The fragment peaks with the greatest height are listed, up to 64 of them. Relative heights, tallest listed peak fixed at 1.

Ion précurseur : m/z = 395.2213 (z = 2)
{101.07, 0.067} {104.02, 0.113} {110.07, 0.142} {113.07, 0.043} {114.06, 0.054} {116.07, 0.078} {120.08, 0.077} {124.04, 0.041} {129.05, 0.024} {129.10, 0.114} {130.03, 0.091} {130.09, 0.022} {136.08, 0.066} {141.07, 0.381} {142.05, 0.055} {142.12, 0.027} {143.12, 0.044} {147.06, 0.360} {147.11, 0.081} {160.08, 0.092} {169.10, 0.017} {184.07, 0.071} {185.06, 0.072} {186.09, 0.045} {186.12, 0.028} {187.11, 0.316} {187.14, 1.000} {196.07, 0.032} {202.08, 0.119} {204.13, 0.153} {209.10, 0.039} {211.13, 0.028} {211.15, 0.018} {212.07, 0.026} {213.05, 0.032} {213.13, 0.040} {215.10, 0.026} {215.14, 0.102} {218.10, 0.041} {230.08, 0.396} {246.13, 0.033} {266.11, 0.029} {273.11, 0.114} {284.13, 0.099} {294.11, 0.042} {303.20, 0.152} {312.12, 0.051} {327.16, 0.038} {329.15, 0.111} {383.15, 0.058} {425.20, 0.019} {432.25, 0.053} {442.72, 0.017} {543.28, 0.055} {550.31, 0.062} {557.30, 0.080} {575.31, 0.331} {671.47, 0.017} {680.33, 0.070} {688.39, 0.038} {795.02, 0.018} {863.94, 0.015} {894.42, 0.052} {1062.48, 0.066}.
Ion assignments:
147.11,y1+
204.13,y2+
303.20,y3+
432.25,y4+
575.31,y5+
688.39,y6+
215.14,b2+
129.10,y1-H2O+
130.09,y1-NH3+
186.12,y2-H2O+
187.11,y2-NH3+
557.30,y5-H2O+
187.14,a2+
Best hit: TLE(me)EVGK, high, 85%
Error: +0.1 ppm
Intensity explained: 40%
Bonds covered: 6 of 6
Species: Bacillus subtilis
Measured neutral mass: 788.428 Da

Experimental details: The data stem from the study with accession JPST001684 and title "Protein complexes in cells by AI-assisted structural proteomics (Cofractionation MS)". The specimen is from Bacillus subtilis subsp. subtilis str. 168. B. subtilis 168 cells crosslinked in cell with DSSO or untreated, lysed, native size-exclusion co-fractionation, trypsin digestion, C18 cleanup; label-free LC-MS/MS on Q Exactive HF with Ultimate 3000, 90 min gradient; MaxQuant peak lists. Conditions of this sample: strain: 168. The protein sample was treated with trypsin for digestion.